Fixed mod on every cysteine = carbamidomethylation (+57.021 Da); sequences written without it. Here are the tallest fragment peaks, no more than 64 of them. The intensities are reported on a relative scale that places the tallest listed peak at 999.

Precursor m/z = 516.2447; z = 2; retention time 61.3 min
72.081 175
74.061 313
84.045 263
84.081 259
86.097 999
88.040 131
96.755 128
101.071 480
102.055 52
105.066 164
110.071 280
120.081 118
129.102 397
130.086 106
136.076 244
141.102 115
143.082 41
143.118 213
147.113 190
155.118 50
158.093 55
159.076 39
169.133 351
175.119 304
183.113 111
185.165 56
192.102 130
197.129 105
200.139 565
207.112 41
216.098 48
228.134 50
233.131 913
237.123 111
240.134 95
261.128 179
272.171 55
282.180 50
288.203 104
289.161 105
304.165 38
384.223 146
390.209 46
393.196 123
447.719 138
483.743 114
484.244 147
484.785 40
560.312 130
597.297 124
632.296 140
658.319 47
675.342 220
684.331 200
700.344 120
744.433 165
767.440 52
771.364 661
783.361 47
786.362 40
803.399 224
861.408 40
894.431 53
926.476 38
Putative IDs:
  M(ox)ISSSTSFR (prob. 0.99)
Molecular formula: C42H70N12O16S | Calculated monoisotopic mass: 1030.4753 Da | Explained intensity: 37% | Bond coverage: 4 of 8
Assigned peaks: 74.061 -> T immonium, 86.097 -> L/I immonium, 120.081 -> F immonium, 158.093 -> y1-NH3, 175.119 -> y1, 197.129 -> b2-CH4SO, 233.131 -> a2, 261.128 -> b2, 484.244 -> parent-CH4SO++, 597.297 -> y5, 684.331 -> y6, 771.364 -> y7

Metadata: The biological material was derived from Trichoplax sp. H2. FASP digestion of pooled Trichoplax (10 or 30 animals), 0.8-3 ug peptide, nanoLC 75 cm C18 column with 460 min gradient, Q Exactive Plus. Experimental condition: material: whole animals. The digestion used trypsin. Fragmentation by HCD.